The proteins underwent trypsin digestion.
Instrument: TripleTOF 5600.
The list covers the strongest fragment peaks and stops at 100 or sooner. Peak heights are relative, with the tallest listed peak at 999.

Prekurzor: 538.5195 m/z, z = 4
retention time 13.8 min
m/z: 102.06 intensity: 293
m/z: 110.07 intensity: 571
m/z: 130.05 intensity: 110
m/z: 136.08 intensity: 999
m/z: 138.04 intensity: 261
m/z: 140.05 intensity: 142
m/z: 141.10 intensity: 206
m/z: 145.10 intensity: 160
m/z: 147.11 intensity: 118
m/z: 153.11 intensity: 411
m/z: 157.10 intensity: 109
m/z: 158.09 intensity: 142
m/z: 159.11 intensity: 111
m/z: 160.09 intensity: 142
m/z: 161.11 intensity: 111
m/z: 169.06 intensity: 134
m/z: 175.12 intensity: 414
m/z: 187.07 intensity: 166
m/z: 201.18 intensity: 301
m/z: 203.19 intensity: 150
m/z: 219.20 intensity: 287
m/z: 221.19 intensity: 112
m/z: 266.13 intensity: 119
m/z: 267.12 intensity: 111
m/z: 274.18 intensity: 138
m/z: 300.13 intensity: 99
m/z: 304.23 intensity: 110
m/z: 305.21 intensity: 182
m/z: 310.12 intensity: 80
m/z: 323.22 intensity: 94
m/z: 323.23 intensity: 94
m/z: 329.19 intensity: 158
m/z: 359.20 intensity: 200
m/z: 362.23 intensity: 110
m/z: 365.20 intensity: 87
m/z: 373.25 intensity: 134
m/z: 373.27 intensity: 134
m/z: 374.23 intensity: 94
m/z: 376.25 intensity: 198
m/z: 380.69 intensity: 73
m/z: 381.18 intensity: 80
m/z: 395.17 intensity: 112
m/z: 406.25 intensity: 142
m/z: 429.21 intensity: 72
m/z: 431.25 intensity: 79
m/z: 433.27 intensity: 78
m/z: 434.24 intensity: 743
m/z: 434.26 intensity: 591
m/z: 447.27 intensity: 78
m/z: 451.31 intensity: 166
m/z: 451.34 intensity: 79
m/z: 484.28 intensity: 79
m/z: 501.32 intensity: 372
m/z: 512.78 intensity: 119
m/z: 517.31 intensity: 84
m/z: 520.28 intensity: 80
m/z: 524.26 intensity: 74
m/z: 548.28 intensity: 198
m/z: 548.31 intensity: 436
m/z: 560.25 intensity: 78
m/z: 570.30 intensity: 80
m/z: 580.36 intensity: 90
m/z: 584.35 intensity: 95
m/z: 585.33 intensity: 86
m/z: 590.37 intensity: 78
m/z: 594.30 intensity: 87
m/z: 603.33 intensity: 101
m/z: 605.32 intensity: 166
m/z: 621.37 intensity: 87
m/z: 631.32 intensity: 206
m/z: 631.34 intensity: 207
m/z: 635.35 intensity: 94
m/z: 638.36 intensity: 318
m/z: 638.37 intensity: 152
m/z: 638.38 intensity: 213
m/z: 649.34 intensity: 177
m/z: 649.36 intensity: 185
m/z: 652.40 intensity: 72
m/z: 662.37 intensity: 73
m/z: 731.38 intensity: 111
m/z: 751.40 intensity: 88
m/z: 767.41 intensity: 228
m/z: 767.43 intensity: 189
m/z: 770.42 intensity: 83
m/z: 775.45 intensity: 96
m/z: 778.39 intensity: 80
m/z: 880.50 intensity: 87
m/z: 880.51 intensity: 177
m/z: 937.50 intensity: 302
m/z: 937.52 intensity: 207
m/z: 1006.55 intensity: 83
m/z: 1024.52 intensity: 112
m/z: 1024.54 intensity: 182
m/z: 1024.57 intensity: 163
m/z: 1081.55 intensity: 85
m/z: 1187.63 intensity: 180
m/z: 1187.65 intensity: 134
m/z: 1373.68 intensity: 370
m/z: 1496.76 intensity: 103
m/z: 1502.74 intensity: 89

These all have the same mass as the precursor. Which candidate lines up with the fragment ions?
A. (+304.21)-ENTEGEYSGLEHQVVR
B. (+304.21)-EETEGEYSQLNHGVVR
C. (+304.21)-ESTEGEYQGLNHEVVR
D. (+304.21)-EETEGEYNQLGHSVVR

A: (+304.21)-ENTEGEYSGLEHQVVR. The number of matched b and y ions is 17 for A, 4 for B, 4 for C and 4 for D.

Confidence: 99%
Assignments:
102.06	immonium E
110.07	immonium H
136.08	immonium Y
158.09	y1-NH3
175.12	y1
274.18	y2
305.21	tag ion
365.20	internal HQV
373.25	y3
434.26	b1
484.28	y4-NH3
501.32	y4
512.78	y9++
594.30	y10++
631.34	b3-H2O
638.37	y5
649.34	b3
767.41	y6
778.39	b4
880.50	y7
937.52	y8
1006.55	y9-H2O
1024.54	y9
1187.63	y10
1373.68	y12
1502.74	y13